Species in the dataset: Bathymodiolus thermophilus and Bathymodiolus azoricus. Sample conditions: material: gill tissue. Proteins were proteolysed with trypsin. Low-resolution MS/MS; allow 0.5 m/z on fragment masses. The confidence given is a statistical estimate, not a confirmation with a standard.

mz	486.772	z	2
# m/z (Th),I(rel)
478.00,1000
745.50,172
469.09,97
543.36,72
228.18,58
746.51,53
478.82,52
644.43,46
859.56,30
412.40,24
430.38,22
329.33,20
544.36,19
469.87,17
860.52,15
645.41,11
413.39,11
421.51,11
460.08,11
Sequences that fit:
1) INTTPVAEK - secure
Elemental formula: C42H73N11O15 | Calculated mass: 971.5288 Da | Backbone bonds with an ion: 4 of 8 | Neutral mass: 971.529 Da | Residues whose order the peaks leave open: P5-K9
Ions assigned: 228.18: b2 | 412.40: b4-H2O | 478.00: precursor-H2O++ | 543.36: y5 | 544.36: y5 isotope | 644.43: y6 | 645.41: y6 isotope | 745.50: y7 | 746.51: y7 isotope | 859.56: y8 | 860.52: y8 isotope